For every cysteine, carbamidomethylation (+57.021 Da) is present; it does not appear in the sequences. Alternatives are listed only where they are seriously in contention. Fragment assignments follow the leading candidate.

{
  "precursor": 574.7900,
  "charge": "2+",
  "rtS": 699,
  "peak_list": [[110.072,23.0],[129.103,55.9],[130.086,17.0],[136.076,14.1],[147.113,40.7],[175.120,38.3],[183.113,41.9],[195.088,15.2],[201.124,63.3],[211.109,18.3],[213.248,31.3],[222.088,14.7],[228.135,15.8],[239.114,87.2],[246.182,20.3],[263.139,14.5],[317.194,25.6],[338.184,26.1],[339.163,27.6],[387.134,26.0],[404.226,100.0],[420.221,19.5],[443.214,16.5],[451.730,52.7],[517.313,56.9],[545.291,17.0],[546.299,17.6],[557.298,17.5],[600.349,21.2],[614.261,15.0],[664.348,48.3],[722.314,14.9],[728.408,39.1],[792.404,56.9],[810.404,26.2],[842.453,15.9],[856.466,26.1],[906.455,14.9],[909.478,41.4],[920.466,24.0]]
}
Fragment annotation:
175.120,y1
317.194,y3
404.226,y4
517.313,y5
664.348,y6
792.404,y7
920.466,y8
600.349,y6-CH4SO
728.408,y7-CH4SO
856.466,y8-CH4SO
451.730,y8-H2O++
211.109,b2-H2O
339.163,b3-H2O
614.261,b5-H2O
201.124,a2
228.135,internal VQ
Peptide call: EVQQM(ox)ISAAR - very strong, 99%
PTMs: oxidation on M5; Elemental formula: C46H81N15O17S; Intensity explained: 50%; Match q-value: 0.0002

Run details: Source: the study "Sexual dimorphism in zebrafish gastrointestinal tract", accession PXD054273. Biological source: Danio rerio. The sample: material: gastrointestinal tract. Proteins were subjected to digestion with trypsin. Instrument = Q Exactive HF; fragmentation = HCD.